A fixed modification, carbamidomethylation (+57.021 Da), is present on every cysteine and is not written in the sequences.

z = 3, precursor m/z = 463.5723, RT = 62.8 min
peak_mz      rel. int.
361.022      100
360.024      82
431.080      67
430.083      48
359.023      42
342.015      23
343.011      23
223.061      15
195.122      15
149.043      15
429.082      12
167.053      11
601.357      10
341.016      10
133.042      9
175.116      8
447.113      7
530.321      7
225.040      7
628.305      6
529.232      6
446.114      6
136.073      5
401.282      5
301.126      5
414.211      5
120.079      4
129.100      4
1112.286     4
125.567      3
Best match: YHLDVCAELLR 90%
Monoisotopic mass: 1387.6918 Da
Explained intensity: 12%
Backbone bonds with an ion: 8 of 10
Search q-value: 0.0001
Residues whose order the peaks leave open: Y1-H2
Matched peaks:
601.357  y5
133.042  imm(C(cam))
175.116  y1
530.321  y4
628.305  b5
529.232  b4
136.073  imm(Y)
401.282  y3
301.126  b2
414.211  b3

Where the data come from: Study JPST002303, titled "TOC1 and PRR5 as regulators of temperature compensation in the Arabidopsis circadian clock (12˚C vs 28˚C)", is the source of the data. Sample organism: Arabidopsis thaliana. Proteolysis: trypsin. Fragmentation by HCD; spectra measured on Orbitrap Exploris 480.